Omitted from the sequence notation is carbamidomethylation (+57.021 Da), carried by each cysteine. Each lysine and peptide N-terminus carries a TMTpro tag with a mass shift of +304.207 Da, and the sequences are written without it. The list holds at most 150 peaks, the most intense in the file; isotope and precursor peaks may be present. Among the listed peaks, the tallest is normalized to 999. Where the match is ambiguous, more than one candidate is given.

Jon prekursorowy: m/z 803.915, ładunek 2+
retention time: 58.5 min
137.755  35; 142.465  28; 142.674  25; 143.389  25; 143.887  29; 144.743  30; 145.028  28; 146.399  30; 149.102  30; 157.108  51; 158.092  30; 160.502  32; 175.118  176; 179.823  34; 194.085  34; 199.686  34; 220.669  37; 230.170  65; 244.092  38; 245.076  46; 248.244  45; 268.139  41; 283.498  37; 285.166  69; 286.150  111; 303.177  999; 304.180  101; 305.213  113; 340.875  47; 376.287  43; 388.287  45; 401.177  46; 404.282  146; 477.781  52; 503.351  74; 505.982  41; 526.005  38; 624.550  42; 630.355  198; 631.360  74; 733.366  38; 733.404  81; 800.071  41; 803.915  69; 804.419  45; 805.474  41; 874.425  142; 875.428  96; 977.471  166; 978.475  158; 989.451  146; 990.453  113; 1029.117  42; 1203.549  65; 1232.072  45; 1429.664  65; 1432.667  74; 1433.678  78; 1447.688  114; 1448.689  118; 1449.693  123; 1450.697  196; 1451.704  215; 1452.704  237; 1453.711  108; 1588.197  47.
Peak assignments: 157.11 y1-H2O, 158.09 y1-NH3, 175.12 y1, 244.09 internal-DQ, 245.08 internal-DE, 285.17 y2-H2O, 286.15 y2-NH3, 303.18 y2, 304.18 y2 13C, 305.21 whole tag, 376.29 a1, 401.18 y3-NH3, 404.28 b1, 503.35 b2, 630.36 y5, 631.36 y5 13C, 733.40 b4, 803.92 p(2+), 804.42 p(2+) 13C, 874.43 y7, 875.43 y7 13C, 977.47 b6, 978.48 b6 13C, 989.45 y8, 990.45 y8 13C, 1203.55 y10
ID: VVDDEDLVDQR - confident, 99%
Modifications: only the fixed ones
Chemical formula: C61[13C]7H112N16[15N]2O26
Monoisotopic mass: 1605.8171 Da
Intensity explained: 58%
From protein: Coiled-coil domain-containing protein 80 (CCDC80, Q76M96)
Residues: 686-696
Observed mass: 1605.815 Da

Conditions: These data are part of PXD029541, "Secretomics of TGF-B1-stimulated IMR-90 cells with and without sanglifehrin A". Source organism: Homo sapiens. Recorded for this sample: strain: IMR-90; material: lung fibroblast culture supernatant (secretome); method: TMT multiplexed, Orbitrap Fusion Lumos; extract: tryptic peptides. Protease for the digest: trypsin.